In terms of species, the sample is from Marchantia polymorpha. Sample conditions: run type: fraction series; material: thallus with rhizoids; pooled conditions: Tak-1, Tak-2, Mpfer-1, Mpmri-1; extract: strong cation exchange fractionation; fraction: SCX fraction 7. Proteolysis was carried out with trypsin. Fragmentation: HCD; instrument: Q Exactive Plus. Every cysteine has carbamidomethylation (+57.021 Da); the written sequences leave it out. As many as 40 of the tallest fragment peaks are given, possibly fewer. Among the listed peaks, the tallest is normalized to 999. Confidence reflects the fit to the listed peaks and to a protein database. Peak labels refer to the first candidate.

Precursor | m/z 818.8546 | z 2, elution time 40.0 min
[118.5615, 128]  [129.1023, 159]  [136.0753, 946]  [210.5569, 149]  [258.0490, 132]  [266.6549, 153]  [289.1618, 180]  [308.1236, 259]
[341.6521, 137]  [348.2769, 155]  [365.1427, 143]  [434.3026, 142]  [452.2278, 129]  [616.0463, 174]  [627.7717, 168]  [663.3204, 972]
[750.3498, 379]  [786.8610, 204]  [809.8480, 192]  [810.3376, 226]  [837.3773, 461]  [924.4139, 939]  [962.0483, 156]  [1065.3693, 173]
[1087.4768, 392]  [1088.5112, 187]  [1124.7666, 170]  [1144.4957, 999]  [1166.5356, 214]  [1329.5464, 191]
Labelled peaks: [(1144.50, "y12"), (663.32, "y7"), (136.08, "immonium Y"), (924.41, "y10"), (837.38, "y9"), (1087.48, "y11"), (750.35, "y8"), (308.12, "b3"), (810.34, "p-NH3^2"), (809.85, "p-H2O^2"), (289.16, "y3"), (627.77, "y13-H2O^2"), (365.14, "b4"), (452.23, "y4")]
Hits:
1. SGYGQGYSSSPGGYGGR (99%)
Elemental formula: C69H97N21O26; Calculated mass: 1635.6914 Da; Precursor error: +2.0 ppm; Intensity explained: 71%; Backbone bonds with an ion: 10 of 16; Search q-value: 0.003; Organism: Marchantia polymorpha; Observed mass: 1635.695 Da; Order not fixed by the main ion series: S1-Y3, P11-G13, G15-R17